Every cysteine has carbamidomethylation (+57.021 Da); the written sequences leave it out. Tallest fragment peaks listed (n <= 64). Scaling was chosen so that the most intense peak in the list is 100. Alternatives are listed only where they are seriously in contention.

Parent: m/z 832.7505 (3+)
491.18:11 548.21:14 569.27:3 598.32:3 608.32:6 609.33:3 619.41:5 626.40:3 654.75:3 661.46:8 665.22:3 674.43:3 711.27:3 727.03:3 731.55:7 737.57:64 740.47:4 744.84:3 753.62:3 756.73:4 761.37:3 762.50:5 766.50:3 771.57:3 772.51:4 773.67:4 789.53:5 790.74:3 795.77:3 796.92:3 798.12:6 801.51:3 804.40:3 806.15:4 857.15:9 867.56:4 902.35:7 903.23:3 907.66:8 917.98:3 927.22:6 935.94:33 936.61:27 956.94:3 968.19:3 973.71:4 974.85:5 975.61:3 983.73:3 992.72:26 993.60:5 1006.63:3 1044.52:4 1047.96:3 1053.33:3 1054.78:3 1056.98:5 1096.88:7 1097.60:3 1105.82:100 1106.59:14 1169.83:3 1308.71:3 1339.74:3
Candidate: GTGAPELGTAPEEELAALQLGPTHH (prob. 0.99)
Formula: C108H170N30O38
Mass error: +0.2 ppm
Explained intensity: 57%
Bond coverage: 9 of 24
Observed mass: 2495.230 Da
Cleavage: one end was not made by the enzyme
Order not fixed by the main ion series: G1-A4, G8-T9, A10-L15, L18-L20, P22-H25
Matched peaks:
1105.82: y21^2
737.57: y21^3
935.94: y18^2
992.72: y19^2
548.21: y5
491.18: y4
857.15: y16^2
661.46: y6 or b14-H2O^2
902.35: y8
608.32: b7-H2O
1056.98: y20^2
1044.52: y10
903.23: y8 13C
609.33: b7-H2O 13C
626.40: b7

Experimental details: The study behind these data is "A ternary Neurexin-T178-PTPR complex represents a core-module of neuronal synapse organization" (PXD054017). Organisms in this study: Mus musculus and Rattus norvegicus. The sample: material: brain membrane fraction; treatment: affinity purification with anti-NLGN3; method: Orbitrap Elite, CID top10. The peptides come from proteins digested with trypsin. The technique used to fragment the peptides was CID. Fragments were measured at unit resolution, so match them within 0.5 m/z.